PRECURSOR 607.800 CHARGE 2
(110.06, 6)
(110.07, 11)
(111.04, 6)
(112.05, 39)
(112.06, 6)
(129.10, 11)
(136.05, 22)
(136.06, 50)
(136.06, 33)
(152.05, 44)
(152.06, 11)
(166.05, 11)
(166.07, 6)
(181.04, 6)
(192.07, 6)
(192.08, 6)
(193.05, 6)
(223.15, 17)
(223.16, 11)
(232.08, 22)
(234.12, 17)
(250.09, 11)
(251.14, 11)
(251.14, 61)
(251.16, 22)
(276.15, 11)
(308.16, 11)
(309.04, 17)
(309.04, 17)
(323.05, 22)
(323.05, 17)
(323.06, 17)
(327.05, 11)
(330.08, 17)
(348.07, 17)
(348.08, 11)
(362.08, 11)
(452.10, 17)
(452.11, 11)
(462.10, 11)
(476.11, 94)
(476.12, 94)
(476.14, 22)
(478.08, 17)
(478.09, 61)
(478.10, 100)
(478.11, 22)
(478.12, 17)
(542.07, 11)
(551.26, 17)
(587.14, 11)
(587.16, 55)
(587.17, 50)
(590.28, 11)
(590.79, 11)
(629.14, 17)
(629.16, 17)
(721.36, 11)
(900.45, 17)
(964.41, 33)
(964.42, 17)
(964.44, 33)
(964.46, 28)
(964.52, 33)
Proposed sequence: LHGADQM[+15.9949]AVEK
How sure: 90%
Chemical formula: C50H83N15O18S | Theoretical neutral mass: 1213.5761 Da | Explained intensity: 6% | Bond coverage: 4 of 10 | Protein: Transaldolase (CHLRE_01g032650v5, A0A2K3E6V1) | Taxon: Chlamydomonas reinhardtii | Observed mass: 1213.585 Da
What each peak is:
* 223.16 = a2
* 276.15 = y2
* 551.26 = y10++
* 721.36 = y6
* 964.44 = y9

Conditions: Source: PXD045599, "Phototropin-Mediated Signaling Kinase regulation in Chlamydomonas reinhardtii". Species: Chlamydomonas reinhardtii. Digestion was done with trypsin. Instrument of acquisition: TripleTOF 5600.